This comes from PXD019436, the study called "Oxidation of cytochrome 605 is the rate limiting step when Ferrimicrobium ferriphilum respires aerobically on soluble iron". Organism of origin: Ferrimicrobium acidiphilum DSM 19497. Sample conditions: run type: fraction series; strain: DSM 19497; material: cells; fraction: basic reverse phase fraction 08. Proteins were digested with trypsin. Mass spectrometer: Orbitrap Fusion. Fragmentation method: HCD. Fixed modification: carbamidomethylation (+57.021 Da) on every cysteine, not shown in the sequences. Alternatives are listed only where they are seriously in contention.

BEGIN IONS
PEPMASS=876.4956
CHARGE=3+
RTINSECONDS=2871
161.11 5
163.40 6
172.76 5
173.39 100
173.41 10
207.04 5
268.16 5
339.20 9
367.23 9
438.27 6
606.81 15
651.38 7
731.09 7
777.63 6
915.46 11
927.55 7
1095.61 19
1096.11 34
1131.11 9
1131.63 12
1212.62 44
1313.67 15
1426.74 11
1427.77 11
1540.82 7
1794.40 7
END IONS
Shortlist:
* GPIVAPQLQAIILTPLSPHMLFDR 90%
Calculated monoisotopic mass: 2626.4669 Da
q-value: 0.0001
From protein: NAD kinase (nadK, A0A0D8FXN1)
Protein positions: 192-215
Taxon: Ferrimicrobium acidiphilum
Order taken from the database: G1-I3, P6-I12, P15-S17, P18-R24
Labelled peaks: b3 268.16 | int. PQL 339.20 | b4 367.23 | b5 438.27 | y10^2+ 606.81 | int. PQLQAI 651.38 | y7 915.46 | y19^2+ 1095.61 | y19^2+ 13C 1096.11 | y20^2+ 1131.11 | y10 1212.62 | y11 1313.67 | y12 1426.74